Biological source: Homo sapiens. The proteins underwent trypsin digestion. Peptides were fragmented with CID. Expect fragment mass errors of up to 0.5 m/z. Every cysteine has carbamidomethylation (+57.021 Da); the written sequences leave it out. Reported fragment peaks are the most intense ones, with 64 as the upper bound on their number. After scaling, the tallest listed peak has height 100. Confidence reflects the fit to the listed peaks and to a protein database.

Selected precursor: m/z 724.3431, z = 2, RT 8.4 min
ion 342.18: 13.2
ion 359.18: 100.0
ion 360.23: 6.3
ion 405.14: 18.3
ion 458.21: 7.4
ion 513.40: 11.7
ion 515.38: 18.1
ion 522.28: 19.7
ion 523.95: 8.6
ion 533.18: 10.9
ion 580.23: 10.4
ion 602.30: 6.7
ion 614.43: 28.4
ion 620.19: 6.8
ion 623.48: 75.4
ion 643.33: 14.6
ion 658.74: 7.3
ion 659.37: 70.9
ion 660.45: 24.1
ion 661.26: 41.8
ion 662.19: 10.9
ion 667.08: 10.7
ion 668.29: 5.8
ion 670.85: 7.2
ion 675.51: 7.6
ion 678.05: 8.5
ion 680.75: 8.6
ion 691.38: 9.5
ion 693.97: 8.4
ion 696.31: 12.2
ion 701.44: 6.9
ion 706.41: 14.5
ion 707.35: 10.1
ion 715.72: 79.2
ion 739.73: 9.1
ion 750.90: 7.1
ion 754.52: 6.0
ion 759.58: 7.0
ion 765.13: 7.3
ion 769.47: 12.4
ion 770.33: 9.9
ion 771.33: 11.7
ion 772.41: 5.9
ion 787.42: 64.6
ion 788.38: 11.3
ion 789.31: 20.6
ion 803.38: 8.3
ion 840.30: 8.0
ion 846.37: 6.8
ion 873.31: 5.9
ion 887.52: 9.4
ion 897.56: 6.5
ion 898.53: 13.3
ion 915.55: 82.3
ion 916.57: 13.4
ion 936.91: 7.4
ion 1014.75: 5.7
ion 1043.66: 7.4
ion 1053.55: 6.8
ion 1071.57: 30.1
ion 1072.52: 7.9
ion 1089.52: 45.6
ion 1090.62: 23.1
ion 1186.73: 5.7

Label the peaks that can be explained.
y3 +PSR: 359.18
y5 +GV: 515.38
y6 +S: 602.30
y7 +G: 659.37
y8 +Q: 787.42
y9 +Q: 915.55
y10 +K: 1043.66
y10^2: 522.28
y12^2 +SD: 623.48
y13^2 +D: 680.75
b4: 405.14
b5 +K: 533.18
b6 +Q: 661.26
b7 +Q: 789.31
b8 +G: 846.37
b11 +SGV: 1089.52
y3-NH3: 342.18
y9-H2O: 897.56
y10-H2O^2: 513.40
y12-H2O^2: 614.43
b6-H2O: 643.33
b7-H2O: 771.33
b11-H2O: 1071.57
p-H2O^2: 715.72
y3 iso1: 360.23
y7 iso1: 660.45
b6 iso1: 662.19
y8 iso1: 788.38
y9 iso1: 916.57
b11 iso1: 1090.62

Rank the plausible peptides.
SDSDKQQGSGVPSR
Estimated confidence: 0.99

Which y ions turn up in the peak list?
y3, y5, y6, y7, y8, y9, y10, y12 and y13.

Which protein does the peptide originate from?
Immunoglobulin lambda variable 5-39 (IGLV5-39, A0A0G2JS06), residues 73 to 86 (not unique: other genes encoding it, 1).

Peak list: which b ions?
b4, b5, b6, b7, b8 and b11.

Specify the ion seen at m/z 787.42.
The ion y8 gives the peak at m/z 787.42; it corresponds to the last 8 residues (QGSGVPSR), charge 1+.